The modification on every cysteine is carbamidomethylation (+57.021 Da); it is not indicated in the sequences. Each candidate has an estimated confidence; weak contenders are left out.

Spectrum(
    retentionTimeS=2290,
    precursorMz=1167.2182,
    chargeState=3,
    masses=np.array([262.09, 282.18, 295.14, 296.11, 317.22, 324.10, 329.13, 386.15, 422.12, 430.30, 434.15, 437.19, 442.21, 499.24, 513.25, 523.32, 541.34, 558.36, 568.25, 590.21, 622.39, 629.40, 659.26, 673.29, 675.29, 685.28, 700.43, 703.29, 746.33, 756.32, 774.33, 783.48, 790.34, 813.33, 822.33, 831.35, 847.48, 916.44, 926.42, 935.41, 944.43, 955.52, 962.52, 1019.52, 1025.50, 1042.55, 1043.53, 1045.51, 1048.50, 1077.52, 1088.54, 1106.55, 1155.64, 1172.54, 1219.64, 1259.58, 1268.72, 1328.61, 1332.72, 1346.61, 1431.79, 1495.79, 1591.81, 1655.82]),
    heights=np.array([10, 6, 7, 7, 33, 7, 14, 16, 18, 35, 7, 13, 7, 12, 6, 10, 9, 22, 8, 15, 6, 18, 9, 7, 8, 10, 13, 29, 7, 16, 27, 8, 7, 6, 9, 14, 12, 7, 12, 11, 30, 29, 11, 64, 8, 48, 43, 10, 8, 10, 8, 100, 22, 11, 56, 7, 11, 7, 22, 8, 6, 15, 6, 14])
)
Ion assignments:
y3 +GIK	317.22
y4 +L	430.30
y5 +Q	558.36
y6 +A	629.40
y7 +A	700.43
y10 +GDM(+15.99)	1019.52
y11 +S	1106.55
y12 +L	1219.64
y13 +L	1332.72
y14 +Y	1495.79
y15 +C	1655.82
y19²⁺	1077.52
b2 +TC	262.09
b3 +C	422.12
b5 +PA	590.21
b6 +L	703.29
b7 +A	774.33
b8 +G	831.35
b9 +L	944.43
b11 +VE	1172.54
b12 +S	1259.58
b13 +S	1346.61
y5-NH3	541.34
y10-CH4SO	955.52
y11-CH4SO	1042.55
y11-H2O	1088.54
y12-CH4SO	1155.64
y13-CH4SO	1268.72
y14-CH4SO	1431.79
y15-CH4SO	1591.81
b6-H2O	685.28
b7-H2O	756.32
b8-H2O	813.33
b9-H2O	926.42
b10-H2O	1025.50
b13-H2O	1328.61
a6	675.29
a9	916.44
int(PAL)	282.18
int(CY-CO)	296.11
int(CY)	324.10
int(CPA)	329.13
int(PQC)	386.15
int(CLC)	434.15
int(LCY)	437.19
int(CPAL)	442.21
int(PALAGL)	523.32
int(PQCLC)	659.26
int(PQCLCY)	822.33
Best candidate: TCCPALAGLVESSPQCLCYLLSGDM(+15.99)AAQLGIK
Match probability: 0.99
Chemical formula: C147H243N39O49S5
Monoisotopic mass: 3498.6325 Da
Explained intensity: 84%
Cleavages seen: 21 of 31
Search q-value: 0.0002

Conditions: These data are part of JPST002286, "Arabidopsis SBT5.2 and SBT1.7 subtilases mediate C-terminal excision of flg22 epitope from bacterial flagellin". Sample details: organism: Arabidopsis thaliana; strain: Columbia; material: native 2D gel piece of submerged culture medium; genotype: wild type; medium: B5 liquid medium with 1% sucrose; extract: in-gel Lys-C/trypsin digest. Digestion: trypsin. The fragmentation method was HCD, and the measurements were made on Q Exactive.